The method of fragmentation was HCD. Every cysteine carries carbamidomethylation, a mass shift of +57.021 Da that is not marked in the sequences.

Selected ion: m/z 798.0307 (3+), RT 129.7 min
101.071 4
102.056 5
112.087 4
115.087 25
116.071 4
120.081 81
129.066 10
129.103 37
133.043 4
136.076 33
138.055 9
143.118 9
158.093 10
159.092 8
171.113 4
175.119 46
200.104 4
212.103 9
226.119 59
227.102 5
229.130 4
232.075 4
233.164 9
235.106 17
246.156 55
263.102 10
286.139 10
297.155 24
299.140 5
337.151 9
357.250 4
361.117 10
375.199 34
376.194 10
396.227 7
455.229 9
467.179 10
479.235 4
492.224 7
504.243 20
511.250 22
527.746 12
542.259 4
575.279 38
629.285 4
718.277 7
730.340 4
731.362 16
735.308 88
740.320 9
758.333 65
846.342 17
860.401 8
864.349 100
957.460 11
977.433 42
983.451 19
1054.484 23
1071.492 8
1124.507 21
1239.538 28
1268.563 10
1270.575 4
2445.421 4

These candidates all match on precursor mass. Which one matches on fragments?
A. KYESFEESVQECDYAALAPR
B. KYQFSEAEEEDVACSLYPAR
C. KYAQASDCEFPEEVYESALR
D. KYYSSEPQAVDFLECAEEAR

D, which is KYYSSEPQAVDFLECAEEAR. Ion types: b and y; matched: 1 for A, 4 for B, 1 for C and 19 for D.

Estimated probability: 99%
Peak assignments: 101.071 immonium Q, 102.056 immonium E, 112.087 immonium R-NH3, 120.081 immonium F, 133.043 immonium C(cam), 136.076 immonium Y, 143.118 AV-CO internal, 158.093 y1-NH3+, 171.113 AV internal, 175.119 y1+, 200.104 QA internal, 226.119 PQ internal, 227.102 EP internal, 229.130 y2-NH3+, 232.075 CA internal, 235.106 DF-CO internal, 246.156 y2+, 263.102 DF internal, 286.139 AVD internal, 297.155 PQA internal, 361.117 ECA internal, 375.199 y3+, 455.229 b3+, 467.179 YSSE internal, 492.224 b8++, 504.243 y4+, 511.250 PQAVD internal, 527.746 b9++, 542.259 b4+, 575.279 y5+, 629.285 b5+, 718.277 y6-NH3+, 730.340 a6+, 735.308 y6+, 740.320 b6-H2O+, 758.333 b6+, 846.342 y7-H2O+, 864.349 y7+, 977.433 y8+, 983.451 b8+, 1054.484 b9+, 1124.507 y9+, 1239.538 y10+, 1268.563 b11+